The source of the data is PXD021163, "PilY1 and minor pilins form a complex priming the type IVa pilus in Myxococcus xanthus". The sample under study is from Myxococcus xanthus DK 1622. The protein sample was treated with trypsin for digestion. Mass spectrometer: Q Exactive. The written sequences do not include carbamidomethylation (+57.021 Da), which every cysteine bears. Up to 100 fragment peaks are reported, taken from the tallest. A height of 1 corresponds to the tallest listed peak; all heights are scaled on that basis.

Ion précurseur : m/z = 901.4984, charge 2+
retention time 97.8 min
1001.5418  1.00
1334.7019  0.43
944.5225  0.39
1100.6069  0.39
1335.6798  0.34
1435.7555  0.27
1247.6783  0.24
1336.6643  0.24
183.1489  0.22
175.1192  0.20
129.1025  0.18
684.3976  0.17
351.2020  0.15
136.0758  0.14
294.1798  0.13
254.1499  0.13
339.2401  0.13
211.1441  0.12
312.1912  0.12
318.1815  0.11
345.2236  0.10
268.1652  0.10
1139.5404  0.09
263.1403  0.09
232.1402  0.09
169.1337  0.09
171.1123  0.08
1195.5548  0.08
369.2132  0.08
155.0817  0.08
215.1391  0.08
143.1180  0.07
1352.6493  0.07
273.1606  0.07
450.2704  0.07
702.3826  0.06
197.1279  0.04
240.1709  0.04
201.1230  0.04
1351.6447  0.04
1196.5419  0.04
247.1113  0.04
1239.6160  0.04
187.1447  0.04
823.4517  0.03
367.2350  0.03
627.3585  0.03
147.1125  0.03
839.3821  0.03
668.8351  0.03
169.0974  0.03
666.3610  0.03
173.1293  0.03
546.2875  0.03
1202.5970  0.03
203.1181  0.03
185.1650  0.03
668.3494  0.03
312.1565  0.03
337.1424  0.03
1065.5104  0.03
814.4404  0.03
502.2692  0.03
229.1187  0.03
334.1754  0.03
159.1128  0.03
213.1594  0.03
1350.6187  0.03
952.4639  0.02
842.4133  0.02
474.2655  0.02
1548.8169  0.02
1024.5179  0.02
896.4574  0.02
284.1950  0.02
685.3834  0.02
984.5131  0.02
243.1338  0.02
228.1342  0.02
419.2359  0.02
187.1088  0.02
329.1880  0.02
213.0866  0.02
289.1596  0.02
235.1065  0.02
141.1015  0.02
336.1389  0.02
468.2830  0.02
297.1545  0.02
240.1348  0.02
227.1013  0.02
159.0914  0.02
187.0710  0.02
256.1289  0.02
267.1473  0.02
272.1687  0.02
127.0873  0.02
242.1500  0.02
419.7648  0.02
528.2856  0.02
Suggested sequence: VGPLTSFVGPYPLEIGR - 0.99
Molecular formula: C85H132N20O23; Theoretical neutral mass: 1800.9774 Da; Error: +2.7 ppm; Share of listed intensity explained: 67%; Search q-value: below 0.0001; Organism: Myxococcus xanthus; Order not shown by the fragments: V1-G2, P10-Y11, P12-L13
Assigned peaks: 127.0873 = int(GP-CO), 129.1025 = a2, 136.0758 = immonium Y, 143.1180 = int(IG-CO), 155.0817 = int(GP), 171.1123 = int(IG), 175.1192 = y1, 183.1489 = int(PL-CO), 187.1447 = int(LT-CO), 197.1279 = int(LT-H2O), 211.1441 = int(PL), 215.1391 = int(LT), 232.1402 = y2, 235.1065 = int(SF), 243.1338 = int(LE), 254.1499 = b3, 268.1652 = int(GPL), 294.1798 = int(PLT-H2O), 312.1912 = int(PLT), 334.1754 = int(SFV), 339.2401 = a4, 345.2236 = y3, 367.2350 = b4, 369.2132 = int(GPLT), 450.2704 = b5-H2O, 468.2830 = b5, 474.2655 = y4, 684.3976 = y6, 702.3826 = b7, 814.4404 = y15-H2O++, 823.4517 = y15++, 944.5225 = y8, 984.5131 = y9-NH3, 1001.5418 = y9, 1100.6069 = y10, 1247.6783 = y11, 1334.7019 = y12, 1435.7555 = y13